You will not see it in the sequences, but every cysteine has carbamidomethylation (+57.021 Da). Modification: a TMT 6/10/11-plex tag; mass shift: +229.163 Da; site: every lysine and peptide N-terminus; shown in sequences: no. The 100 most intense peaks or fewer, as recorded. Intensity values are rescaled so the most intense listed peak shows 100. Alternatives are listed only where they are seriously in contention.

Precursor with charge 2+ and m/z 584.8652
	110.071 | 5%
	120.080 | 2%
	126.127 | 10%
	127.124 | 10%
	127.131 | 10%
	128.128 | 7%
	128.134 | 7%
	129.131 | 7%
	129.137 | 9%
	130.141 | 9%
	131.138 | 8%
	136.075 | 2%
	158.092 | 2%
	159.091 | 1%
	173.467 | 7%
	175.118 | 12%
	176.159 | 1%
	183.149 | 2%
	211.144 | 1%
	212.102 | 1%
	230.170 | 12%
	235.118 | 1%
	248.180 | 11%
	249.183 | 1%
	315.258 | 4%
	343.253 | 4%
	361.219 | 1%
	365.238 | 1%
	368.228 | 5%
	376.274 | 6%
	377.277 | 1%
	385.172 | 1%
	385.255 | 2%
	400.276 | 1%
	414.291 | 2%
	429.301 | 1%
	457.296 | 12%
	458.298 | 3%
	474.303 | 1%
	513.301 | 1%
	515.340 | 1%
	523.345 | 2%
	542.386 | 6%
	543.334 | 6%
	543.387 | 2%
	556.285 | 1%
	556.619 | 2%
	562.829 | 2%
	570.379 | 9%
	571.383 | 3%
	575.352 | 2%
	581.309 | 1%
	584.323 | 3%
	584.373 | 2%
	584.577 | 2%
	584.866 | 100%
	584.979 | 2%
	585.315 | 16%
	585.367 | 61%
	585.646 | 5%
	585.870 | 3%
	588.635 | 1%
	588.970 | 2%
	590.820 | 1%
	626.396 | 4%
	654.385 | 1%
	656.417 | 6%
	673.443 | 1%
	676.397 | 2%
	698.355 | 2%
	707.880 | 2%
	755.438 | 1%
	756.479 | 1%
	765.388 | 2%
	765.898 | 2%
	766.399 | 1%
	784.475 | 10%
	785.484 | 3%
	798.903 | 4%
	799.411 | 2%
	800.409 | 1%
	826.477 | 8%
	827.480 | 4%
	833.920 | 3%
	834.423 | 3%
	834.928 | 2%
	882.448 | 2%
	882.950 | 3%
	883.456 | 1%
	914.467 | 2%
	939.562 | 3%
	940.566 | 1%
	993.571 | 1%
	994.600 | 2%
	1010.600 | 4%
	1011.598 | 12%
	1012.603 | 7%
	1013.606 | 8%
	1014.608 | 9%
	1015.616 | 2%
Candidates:
1) IAELQPIR, probability 0.99
Precursor mass error: -1.7 ppm | Matched intensity: 61% | Backbone bonds with an ion: 6 of 7 | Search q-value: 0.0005 | Species: Chaetomium thermophilum | Residues the ladder does not order: P6-I7
Fragment annotation:
175.12	y1
385.26	y3
626.40	y5
755.44	y6
826.48	y7
343.25	b1
414.29	b2
543.33	b3
656.42	b4
784.48	b5
158.09	y1-NH3
368.23	y3-NH3
315.26	a1
515.34	a3
756.48	a5
584.87	p^2
230.17	intact tag
126.13	reporter ion
127.12	reporter ion
127.13	reporter ion
128.13	reporter ion
128.13	reporter ion
129.13	reporter ion
129.14	reporter ion
130.14	reporter ion
131.14	reporter ion
585.37	p^2 13C
585.87	p^2 13C2
785.48	b5 13C
827.48	y7 13C

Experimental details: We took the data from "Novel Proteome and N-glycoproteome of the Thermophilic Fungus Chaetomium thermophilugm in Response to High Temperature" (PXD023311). Species of origin: Thermochaetoides thermophila. Experimental condition: strain: CGMCC 3.17990; material: mycelium; medium: CCM medium; time: 3 days growth; temperature: 30, 50 and 55 °C mixed in one TMT set; fraction: 12. Proteins were proteolysed with trypsin. The spectra come from Q Exactive Plus, and fragmentation was by HCD.